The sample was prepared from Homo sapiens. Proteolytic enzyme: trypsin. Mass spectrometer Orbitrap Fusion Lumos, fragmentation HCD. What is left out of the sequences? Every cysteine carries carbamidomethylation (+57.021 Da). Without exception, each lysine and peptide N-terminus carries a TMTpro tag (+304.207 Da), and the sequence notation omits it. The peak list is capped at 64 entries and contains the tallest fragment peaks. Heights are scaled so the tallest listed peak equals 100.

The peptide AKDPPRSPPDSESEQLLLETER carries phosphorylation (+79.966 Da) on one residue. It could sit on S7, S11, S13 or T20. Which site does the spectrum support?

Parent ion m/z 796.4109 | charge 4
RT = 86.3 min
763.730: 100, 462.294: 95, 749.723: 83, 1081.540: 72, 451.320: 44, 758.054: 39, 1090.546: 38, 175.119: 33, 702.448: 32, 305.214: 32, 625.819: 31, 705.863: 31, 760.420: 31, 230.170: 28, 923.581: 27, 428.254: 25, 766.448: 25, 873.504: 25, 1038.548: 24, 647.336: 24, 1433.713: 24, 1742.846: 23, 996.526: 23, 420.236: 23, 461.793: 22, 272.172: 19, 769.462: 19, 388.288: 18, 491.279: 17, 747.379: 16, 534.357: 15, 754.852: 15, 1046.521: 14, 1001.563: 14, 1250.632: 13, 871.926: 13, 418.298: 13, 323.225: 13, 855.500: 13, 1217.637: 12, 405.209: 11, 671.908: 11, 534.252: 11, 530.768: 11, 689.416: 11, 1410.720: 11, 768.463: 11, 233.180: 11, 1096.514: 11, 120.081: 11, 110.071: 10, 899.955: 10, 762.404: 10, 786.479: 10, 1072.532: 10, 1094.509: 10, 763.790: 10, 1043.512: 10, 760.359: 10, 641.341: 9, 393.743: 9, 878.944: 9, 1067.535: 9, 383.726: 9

The modification is assigned to S7: AKDPPRS[Phospho]PPDSESEQLLLETER. Looking at y15(2+) at 871.926, y12 at 1433.713 and y15 at 1742.846, the match is with S7, not with S11. A modification at S7 accounts for y15(2+) at 871.926, y12 at 1433.713 and y15 at 1742.846, whereas one at S13 does not. A fit to y5 at 647.336, y6 at 760.420 and y7 at 873.504 is obtained with S7 and not with T20.

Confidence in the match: 0.99
Labelled peaks:
175.119	y1
305.214	cleaved tag
405.209	y3
428.254	y7-H2O(2+)
462.294	b3(2+)
534.252	y4
647.336	y5
671.908	b7-H3PO4(2+)
760.420	y6
855.500	y7-H2O
871.926	y15(2+)
873.504	y7
923.581	b3
1001.563	y8
1081.540	y19-H3PO4(2+)
1217.637	y10
1433.713	y12
1742.846	y15